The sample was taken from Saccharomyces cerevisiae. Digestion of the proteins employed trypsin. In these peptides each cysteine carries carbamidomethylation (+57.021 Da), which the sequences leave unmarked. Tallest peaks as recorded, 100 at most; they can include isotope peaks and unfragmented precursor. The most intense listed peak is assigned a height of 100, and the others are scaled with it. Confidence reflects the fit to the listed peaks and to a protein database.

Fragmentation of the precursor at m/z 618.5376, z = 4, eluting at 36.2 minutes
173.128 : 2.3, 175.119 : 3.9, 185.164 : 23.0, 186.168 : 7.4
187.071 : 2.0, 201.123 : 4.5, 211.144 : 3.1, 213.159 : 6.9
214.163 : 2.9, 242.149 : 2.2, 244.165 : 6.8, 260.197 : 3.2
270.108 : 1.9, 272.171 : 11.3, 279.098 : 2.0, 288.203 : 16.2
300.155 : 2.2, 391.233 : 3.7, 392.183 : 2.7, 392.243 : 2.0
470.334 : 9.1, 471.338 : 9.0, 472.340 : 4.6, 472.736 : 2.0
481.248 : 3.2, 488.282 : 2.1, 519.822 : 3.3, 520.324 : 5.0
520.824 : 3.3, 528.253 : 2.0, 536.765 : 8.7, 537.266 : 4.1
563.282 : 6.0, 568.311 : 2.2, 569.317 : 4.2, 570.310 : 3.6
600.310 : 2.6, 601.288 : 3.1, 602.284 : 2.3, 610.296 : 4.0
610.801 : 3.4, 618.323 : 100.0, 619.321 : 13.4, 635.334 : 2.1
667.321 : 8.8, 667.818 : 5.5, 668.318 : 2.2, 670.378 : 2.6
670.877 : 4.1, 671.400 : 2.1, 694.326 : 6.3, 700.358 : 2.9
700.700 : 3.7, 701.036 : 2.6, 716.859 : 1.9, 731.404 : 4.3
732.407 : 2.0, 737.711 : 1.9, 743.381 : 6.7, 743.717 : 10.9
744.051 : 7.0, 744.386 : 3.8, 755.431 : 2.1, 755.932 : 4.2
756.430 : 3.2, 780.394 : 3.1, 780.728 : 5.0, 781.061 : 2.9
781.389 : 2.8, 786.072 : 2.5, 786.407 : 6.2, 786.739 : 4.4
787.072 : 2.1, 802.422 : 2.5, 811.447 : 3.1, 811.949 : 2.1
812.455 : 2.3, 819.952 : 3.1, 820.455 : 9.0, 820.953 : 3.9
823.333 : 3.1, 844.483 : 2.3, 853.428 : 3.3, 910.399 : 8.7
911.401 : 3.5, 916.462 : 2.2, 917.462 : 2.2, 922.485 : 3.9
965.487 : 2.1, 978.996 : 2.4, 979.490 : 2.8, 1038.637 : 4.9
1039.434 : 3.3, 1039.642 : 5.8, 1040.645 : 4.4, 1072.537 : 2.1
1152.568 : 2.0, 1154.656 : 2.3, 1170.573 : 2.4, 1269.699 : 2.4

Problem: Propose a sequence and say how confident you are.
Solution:
#1 KTERPM[+15.9949]NAQFNVESEMGDFPK | almost certain

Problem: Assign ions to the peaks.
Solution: 244.165 [y2], 391.233 [y3], 472.736 [b8(2+)], 528.253 [b9-NH3(2+)], 536.765 [b9(2+)], 537.266 [b9(2+) 13C], 563.282 [y5], 601.288 [b10-H2O(2+)], 610.296 [b10(2+)], 610.801 [b10(2+) 13C], 667.321 [b11(2+)], 667.818 [b11(2+) 13C], 668.318 [b11(2+) 13C2], 694.326 [y6], 716.859 [b12(2+)], 910.399 [y8], 911.401 [y8 13C], 1039.434 [y9], 1072.537 [b9]